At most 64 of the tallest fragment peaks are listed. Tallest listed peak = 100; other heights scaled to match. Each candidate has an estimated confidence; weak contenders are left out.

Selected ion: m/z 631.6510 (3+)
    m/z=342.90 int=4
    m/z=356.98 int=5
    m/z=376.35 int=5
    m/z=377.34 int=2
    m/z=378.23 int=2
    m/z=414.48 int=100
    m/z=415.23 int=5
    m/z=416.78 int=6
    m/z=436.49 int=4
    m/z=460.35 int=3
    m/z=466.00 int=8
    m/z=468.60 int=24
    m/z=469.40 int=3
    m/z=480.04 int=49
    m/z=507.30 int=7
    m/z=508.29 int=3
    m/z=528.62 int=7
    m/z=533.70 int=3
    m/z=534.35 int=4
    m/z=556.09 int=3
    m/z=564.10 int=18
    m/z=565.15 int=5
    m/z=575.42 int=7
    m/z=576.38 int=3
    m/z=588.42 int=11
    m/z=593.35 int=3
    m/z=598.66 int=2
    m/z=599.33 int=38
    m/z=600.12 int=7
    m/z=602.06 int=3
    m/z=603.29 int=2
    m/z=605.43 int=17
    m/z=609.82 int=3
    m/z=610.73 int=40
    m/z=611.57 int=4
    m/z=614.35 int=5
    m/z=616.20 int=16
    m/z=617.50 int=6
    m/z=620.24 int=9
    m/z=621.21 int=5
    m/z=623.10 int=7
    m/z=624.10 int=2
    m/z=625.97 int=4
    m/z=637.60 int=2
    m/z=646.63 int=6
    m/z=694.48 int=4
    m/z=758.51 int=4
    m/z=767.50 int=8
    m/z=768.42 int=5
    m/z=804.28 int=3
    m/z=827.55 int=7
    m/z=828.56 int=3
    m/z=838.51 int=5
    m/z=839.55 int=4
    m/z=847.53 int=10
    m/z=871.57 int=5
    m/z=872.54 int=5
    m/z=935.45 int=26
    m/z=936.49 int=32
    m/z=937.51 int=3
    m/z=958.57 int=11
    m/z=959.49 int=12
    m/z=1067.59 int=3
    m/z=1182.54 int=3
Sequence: [TMT6plex]-FPTHDMPAFIQM[Oxidation]GR (prob. 0.99)
Modified residues: a TMT 6/10/11-plex tag on the N-terminus and oxidation on M12
Elemental formula: C82[13C]4H130N21[15N]O22S2
Intensity explained: 45%
Source protein: Pantothenate kinase 2, mitochondrial (PANK2, Q9BZ23)
Position in protein: 287-300
Neutral mass: 1891.931 Da
Stretches of unproven order: F1-T3, H4-D5, Q11-R14
Fragment annotation: b5++ at 414.48; y8++ at 468.60; b6++ at 480.04; y4 at 507.30; y4 M+1 at 508.29; b8++ at 564.10; b3 at 575.42; b3 M+1 at 576.38; y5 at 620.24; y5 M+1 at 621.21; y6 at 767.50; b5 at 827.55; b5 M+1 at 828.56; y7 at 838.51; y8 at 935.45; b6 at 958.57

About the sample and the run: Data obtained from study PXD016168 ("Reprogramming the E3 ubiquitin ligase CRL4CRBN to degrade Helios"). Taxonomy: Homo sapiens. Proteins were digested with trypsin. The fragmentation method was CID, and the measurements were made on Orbitrap Fusion Lumos. Expect fragment mass errors of up to 0.5 m/z.